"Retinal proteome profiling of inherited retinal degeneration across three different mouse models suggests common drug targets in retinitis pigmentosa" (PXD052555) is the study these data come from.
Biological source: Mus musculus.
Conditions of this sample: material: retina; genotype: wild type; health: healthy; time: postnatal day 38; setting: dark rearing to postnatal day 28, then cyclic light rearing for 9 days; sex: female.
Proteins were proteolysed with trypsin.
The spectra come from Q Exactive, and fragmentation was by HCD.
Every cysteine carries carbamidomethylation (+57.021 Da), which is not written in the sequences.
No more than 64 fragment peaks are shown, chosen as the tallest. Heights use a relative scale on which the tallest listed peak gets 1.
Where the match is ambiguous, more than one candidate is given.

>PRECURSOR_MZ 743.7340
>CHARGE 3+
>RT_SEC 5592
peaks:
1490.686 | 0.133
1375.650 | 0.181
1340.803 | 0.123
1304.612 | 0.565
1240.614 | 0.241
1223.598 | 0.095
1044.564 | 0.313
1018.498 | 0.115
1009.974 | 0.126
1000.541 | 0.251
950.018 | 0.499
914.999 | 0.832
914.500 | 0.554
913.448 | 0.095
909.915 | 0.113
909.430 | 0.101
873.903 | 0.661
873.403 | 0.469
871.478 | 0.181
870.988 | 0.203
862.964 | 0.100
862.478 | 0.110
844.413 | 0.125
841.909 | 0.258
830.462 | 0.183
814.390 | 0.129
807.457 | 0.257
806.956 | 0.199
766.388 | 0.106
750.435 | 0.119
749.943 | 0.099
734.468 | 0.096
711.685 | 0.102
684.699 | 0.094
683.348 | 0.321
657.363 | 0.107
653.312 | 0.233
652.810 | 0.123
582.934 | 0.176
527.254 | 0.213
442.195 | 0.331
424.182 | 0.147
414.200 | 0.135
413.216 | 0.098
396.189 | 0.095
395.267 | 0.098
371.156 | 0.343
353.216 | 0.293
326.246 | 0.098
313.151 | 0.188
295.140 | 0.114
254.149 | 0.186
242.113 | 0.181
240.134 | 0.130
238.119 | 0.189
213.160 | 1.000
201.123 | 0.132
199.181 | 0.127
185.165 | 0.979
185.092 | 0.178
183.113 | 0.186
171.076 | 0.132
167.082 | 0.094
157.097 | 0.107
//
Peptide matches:
* AASTASQNSAIINDRLQELVK - 90%
Elemental formula: C93H161N29O34
Monoisotopic mass: 2228.1761 Da
Error: +1.8 ppm
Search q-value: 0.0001
Protein: Cyclic nucleotide-gated channel beta-1 (Cngb1, E1AZ71)
Taxon: Mus musculus
Neutral mass: 2228.180 Da
Explained peaks:
1340.803  y11
749.943  y13++
806.956  y14++
870.988  y15++
914.500  y16++
950.018  y17++
1000.541  y18++
862.478  y15-NH3++
313.151  b4-H2O
807.457  y14++ M+1
914.999  y16++ M+1